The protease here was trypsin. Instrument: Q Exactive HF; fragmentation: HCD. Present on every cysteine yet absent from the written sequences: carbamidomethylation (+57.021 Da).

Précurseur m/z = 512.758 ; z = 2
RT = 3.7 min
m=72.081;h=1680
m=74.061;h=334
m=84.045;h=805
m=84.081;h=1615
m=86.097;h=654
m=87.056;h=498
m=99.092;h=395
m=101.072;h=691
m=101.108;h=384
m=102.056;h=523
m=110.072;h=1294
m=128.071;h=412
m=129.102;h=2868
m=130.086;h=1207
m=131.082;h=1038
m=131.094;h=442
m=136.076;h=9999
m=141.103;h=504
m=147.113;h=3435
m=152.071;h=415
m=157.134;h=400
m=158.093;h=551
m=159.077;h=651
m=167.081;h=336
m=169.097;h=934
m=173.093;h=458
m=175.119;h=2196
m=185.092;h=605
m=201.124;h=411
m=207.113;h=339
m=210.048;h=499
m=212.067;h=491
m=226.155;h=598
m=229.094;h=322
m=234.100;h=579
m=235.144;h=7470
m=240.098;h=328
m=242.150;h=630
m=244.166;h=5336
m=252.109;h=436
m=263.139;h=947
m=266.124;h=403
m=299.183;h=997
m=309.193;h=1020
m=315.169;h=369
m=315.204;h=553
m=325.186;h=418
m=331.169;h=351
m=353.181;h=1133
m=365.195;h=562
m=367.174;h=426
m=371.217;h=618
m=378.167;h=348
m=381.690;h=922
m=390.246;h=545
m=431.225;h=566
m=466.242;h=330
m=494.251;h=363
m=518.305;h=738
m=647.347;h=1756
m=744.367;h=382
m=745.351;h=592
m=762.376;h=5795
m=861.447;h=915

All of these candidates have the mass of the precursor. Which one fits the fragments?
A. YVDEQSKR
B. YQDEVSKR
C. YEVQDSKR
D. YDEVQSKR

Option: A; peptide: YVDEQSKR. Looking at matched b and y ions, we get 10 for A, 4 for B, 4 for C and 6 for D.

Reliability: confident
Ion assignments:
* 72.081 = imm(V)
* 84.045 = imm(E-H2O)
* 84.081 = imm(K-NH3)
* 101.072 = imm(Q)
* 101.108 = imm(K)
* 102.056 = imm(E)
* 136.076 = imm(Y)
* 158.093 = y(1)-NH3
* 175.119 = y(1)
* 235.144 = a(2)
* 263.139 = b(2)
* 315.169 = y(5)-H2O^2+
* 378.167 = b(3)
* 381.690 = y(6)^2+
* 390.246 = y(3)
* 431.225 = y(7)^2+
* 518.305 = y(4)
* 647.347 = y(5)
* 744.367 = y(6)-H2O
* 745.351 = y(6)-NH3
* 762.376 = y(6)
* 861.447 = y(7)